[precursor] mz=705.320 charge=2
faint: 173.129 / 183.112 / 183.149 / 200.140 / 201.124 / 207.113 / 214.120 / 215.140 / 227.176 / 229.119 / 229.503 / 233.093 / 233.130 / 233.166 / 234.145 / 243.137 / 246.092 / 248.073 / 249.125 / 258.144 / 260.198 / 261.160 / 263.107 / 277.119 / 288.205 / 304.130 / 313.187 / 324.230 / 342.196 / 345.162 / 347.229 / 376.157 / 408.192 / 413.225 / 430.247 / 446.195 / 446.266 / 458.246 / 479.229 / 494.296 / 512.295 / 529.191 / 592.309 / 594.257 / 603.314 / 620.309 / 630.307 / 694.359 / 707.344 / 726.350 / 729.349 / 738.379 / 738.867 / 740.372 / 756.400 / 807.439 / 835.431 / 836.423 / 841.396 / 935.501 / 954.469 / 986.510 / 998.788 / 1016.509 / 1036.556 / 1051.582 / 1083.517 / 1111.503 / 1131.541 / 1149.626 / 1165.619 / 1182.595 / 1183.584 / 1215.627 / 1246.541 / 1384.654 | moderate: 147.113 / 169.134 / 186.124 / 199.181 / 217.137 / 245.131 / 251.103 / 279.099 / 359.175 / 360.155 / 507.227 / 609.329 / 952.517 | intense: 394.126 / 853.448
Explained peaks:
y1	147.113
y2	234.145
y3	347.229
y4	494.296
y5	609.329
y6	756.400
y7	853.448
y8	1016.509
y9	1131.541
b2	279.099
b3	394.126
y5-NH3	592.309
y6-H2O	738.379
y7-H2O	835.431
y7-NH3	836.423
a2	251.103
internal PFD	360.155
internal YPF	408.192
internal PFDF	507.227
internal PFDFL	620.309
internal PFDFLS	707.344
Peptide candidates:
* YDDYPFDFLSK: 0.99
Mods: none
Intensity explained: 45%
Bonds covered: 9 of 10
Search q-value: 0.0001
Measured neutral mass: 1408.625 Da
Order taken from the database: Y1-D2
Further peaks fit a co-eluting peptide: LMNVVPFYGELK [z=2] - b2 245.131, y2 260.198, b3 359.175, y4 446.266, b4 458.246, y8 952.517, y9 1051.582

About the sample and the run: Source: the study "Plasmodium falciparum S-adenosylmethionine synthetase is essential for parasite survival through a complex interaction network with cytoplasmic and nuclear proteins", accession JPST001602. The study characterises S-adenosylmethionine synthetase (PfSAMS) of Plasmodium falciparum with a conditional knockdown and proximity-dependent biotin identification (BioID). Parasite lines expressing PfSAMS fused to GFP-BirA were biotin-labelled, and biotinylated proteins from schizonts or gametocytes were enriched on streptavidin and compared with controls to define the PfSAMS interaction network. Recorded for this sample: organism: Plasmodium falciparum; strain: NF54; extract: streptavidin pull-down of biotinylated proteins; method: nanoLC-MS/MS Orbitrap Exploris 480 DDA positive mode. Protease for the digest: trypsin. MS2 fragmentation method: HCD.